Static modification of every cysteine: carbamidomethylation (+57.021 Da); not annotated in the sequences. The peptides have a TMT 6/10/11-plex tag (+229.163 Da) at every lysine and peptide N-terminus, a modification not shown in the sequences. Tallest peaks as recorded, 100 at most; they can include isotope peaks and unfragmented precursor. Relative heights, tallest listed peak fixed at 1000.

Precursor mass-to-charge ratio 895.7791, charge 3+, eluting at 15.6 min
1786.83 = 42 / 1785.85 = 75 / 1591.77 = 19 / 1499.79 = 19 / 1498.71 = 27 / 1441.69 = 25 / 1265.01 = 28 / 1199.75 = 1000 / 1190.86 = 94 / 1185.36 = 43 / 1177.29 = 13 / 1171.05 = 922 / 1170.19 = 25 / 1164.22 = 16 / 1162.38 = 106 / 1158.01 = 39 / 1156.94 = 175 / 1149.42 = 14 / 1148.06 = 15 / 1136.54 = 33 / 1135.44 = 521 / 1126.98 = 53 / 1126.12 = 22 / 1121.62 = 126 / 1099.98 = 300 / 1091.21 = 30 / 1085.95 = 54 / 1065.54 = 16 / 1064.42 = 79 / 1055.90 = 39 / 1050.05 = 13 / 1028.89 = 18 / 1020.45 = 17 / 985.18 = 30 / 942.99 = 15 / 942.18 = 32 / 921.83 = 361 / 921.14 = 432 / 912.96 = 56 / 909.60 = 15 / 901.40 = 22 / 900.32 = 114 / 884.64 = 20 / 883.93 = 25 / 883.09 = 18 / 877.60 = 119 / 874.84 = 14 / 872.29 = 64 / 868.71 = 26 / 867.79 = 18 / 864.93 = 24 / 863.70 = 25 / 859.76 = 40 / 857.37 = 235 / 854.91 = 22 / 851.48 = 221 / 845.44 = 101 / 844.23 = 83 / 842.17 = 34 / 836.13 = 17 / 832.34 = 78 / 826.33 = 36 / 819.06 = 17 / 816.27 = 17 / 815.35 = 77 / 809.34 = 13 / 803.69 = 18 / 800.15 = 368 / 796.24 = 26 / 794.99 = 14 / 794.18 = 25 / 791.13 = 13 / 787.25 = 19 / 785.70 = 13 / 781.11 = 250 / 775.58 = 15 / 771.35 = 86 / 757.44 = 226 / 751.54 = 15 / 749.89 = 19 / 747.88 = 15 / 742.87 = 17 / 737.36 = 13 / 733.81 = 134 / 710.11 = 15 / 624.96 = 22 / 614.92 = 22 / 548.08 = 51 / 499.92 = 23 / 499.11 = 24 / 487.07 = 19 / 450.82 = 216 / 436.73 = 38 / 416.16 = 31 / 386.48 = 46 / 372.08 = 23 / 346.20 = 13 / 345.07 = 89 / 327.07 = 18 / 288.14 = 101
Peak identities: y3 (288.14) | y4 (345.07) | y5 (416.16) | y10 (844.23) | y17++ (796.24) | y19 (1785.85) | b4 (771.35) | b5 (900.32) | b5++ (450.82) | b6++ (499.11) | b9++ (624.96) | b12++ (815.35) | b14++ (921.14) | b17++ (1064.42) | b18++ (1099.98) | b18+++ (733.81) | b19++ (1135.44) | b19+++ (757.44) | b20++ (1171.05) | b20+++ (781.11) | b21++ (1199.75) | b21+++ (800.15) | b23+++ (851.48) | y10-H2O (826.33) | b13-H2O++ (854.91) | b20-H2O++ or b20-NH3++ (1162.38) | b5 isotope (901.40) | y19 isotope (1786.83)
Likeliest peptide: QRQEEPPPGPQRPDQSAAAAGPGD
Conf.: 99%
Mods: only the fixed ones; Molecular formula: C109[13C]4H178N35[15N]O40; Calculated mass: 2684.3106 Da; Error: +1.8 ppm; Matched intensity: 66%; Bonds covered: 13 of 23; Neutral mass: 2684.315 Da; Peptide ends: one end was not made by the enzyme

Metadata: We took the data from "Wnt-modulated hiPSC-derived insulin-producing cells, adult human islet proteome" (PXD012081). The sample comes from Homo sapiens. Experimental condition: run type: fraction series; material: hiPSC-derived pancreatic endocrine cells and adult pancreatic islets (mixed in TMT pool); extract: basic pH reversed-phase peptide fraction. Protease: trypsin. Acquisition details: instrument Orbitrap Fusion, fragmentation CID. The fragment scans are low resolution (about ±0.5 m/z).